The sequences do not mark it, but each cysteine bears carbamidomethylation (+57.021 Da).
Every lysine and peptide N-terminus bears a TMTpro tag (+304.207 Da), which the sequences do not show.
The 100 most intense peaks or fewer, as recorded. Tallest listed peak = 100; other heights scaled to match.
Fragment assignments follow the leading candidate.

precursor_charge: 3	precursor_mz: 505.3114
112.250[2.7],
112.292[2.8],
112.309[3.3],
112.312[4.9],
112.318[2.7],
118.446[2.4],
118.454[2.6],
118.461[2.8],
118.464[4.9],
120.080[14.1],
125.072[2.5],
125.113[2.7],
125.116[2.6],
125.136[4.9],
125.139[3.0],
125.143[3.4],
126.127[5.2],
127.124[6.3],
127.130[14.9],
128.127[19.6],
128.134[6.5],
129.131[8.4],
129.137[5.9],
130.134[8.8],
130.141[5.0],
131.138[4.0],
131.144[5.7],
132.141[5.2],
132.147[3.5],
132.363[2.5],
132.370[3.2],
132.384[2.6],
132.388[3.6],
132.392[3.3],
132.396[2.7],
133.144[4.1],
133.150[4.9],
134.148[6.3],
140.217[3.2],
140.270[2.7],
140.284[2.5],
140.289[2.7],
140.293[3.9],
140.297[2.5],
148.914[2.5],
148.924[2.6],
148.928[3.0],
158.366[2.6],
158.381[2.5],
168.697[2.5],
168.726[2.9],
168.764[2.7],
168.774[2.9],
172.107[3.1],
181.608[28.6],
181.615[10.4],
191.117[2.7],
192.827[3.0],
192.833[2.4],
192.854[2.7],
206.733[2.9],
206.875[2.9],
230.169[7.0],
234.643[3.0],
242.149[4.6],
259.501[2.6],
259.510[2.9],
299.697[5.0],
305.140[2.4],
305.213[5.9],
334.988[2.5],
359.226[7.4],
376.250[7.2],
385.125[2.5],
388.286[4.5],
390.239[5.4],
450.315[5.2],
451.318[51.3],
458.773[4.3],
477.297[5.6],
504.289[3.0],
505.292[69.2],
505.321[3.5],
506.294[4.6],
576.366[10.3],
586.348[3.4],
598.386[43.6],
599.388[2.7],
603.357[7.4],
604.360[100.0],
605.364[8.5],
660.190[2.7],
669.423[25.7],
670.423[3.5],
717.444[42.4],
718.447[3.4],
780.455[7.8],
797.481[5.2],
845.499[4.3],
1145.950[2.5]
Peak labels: 451.318 y1 +K; 598.386 y2 +F; 299.697 y2++; 669.423 y3 +A; 797.481 y4 +Q; 376.250 b1 +A; 604.360 b3 +EV; 717.444 b4 +L; 845.499 b5 +Q; 780.455 y4-NH3; 586.348 b3-H2O; 477.297 a2; 576.366 a3; 242.149 int(LQ); 120.080 imm(F); 305.213 cleaved tag; 126.127 tag reporter; 127.124 tag reporter; 127.130 tag reporter; 128.127 tag reporter; 128.134 tag reporter; 129.131 tag reporter; 129.137 tag reporter; 130.134 tag reporter; 130.141 tag reporter; 131.138 tag reporter; 131.144 tag reporter; 132.141 tag reporter; 132.147 tag reporter; 133.144 tag reporter; 133.150 tag reporter; 134.148 tag reporter; 599.388 y2 13C; 605.364 b3 13C; 670.423 y3 13C; 718.447 b4 13C
Putative peptide: AEVLQAFK
Certainty: firm
Mods: only the fixed ones
Theoretical neutral mass: 1512.9161 Da
Intensity explained: 60%
Backbone bonds with an ion: 6 of 7
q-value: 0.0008
Protein match: Inositol 1,4,5-trisphosphate-gated calcium channel ITPR2 (ITPR2, Q14571)
Residues: 1088-1095
Species: Homo sapiens
Neutral mass: 1512.912 Da

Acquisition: Sample: Homo sapiens. The study asks why Merkel cell carcinoma cells are sensitive to PRMT5 inhibition. Cells were treated with a PRMT5 inhibitor for 4, 8 or 12 days and profiled by multiplexed TMT proteomics, alongside CRISPR screening and transcriptome analysis of detained intron splicing. The sample: material: Merkel cell carcinoma cells. The protease used was trypsin. Measured on Orbitrap Eclipse (HCD).